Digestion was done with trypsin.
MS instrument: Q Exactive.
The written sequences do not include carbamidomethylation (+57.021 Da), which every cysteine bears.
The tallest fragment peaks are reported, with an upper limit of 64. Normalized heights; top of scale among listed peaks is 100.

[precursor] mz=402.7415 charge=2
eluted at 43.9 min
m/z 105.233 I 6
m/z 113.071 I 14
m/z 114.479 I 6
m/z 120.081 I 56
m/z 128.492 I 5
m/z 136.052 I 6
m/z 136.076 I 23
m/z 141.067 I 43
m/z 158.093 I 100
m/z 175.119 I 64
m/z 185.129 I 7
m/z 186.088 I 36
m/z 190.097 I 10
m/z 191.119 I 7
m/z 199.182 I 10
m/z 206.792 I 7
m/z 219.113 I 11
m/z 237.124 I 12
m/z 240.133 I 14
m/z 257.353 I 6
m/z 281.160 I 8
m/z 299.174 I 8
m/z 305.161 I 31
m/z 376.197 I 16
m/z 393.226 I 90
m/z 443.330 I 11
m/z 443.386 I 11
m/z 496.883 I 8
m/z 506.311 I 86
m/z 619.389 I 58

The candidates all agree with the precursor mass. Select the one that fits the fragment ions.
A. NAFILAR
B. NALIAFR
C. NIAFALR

Candidate B: NALIAFR.

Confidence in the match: 0.95
Matched peaks: imm(F) (120.08), a2 (158.09), y1 (175.12), internal AL (185.13), b2 (186.09), internal AF-CO (191.12), internal AF (219.11), b3-H2O (281.16), b3 (299.17), y2-NH3 (305.16), y3-NH3 (376.20), y3 (393.23), y4 (506.31), y5 (619.39)